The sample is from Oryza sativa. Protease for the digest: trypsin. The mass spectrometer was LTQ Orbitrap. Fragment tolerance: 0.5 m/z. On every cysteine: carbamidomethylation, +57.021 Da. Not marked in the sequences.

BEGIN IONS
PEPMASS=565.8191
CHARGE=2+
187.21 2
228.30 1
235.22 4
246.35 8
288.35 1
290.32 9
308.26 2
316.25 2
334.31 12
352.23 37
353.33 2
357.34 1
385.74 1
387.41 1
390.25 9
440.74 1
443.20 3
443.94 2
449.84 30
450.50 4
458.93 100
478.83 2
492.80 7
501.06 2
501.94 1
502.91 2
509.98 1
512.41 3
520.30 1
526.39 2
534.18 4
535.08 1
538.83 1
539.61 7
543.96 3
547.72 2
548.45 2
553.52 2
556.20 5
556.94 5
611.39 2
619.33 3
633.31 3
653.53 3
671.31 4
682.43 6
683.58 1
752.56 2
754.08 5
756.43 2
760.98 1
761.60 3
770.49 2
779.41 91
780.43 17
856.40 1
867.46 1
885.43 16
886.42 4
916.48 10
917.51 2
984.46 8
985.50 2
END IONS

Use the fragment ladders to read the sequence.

The precursor appears at m/z 565.8191 with charge 2+; its neutral mass is 1129.624 Da.

y-ion series, C-terminus onward, starting at 19.018 (water plus a proton):
y ion 512.41: +493.39 = a gap of unknown composition
y ion 682.43: +170.02 = a gap that may be A + V, or G + L/I (this step gives no order)
y ion 779.41: +96.98 = P
y ion 916.48: +137.07 = H
What remains between the final y ion and the whole peptide (MH+)? 214.15 = a gap that may be D + V, or L/I + T (this step gives no order)

b ladder, starting at 1.007 for a proton, read from the N-terminus:
b ion 352.23: +351.22 = a gap of unknown composition
b ion 520.30: +168.07 = a gap that may be A + P (this step gives no order)
b ion 619.33: +99.03 = V
b ion 756.43: +137.10 = H
b ion 885.43: +129.00 = E
b ion 984.46: +99.03 = V
From the final b ion to the whole peptide (MH+ minus water): 128.16 = K/Q

Joining the ladders at b 520.30 and y 682.43: 71.09 = A

The steps fix [gap 214.15]HPAVHEV(K/Q), where a mass stands for residues that they leave open.

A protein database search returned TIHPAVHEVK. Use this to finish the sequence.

- TI: calculated 214.132, observed 214.15
Its calculated mass is 1129.624 Da, and the precursor gives 1129.624.

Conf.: 0.99
Peak assignments: a2 187.21; b3-H2O 334.31; b3 352.23; b3 isotope 353.33; y7²⁺ 390.25; y8-H2O²⁺ 449.84; y8²⁺ 458.93; y4 512.41; b5 520.30; precursor-H2O²⁺ 556.94; b6 619.33; y6 682.43; y6 isotope 683.58; b7 756.43; y7 779.41; y7 isotope 780.43; b8 885.43; b8 isotope 886.42; y8 916.48; y8 isotope 917.51; b9 984.46; b9 isotope 985.50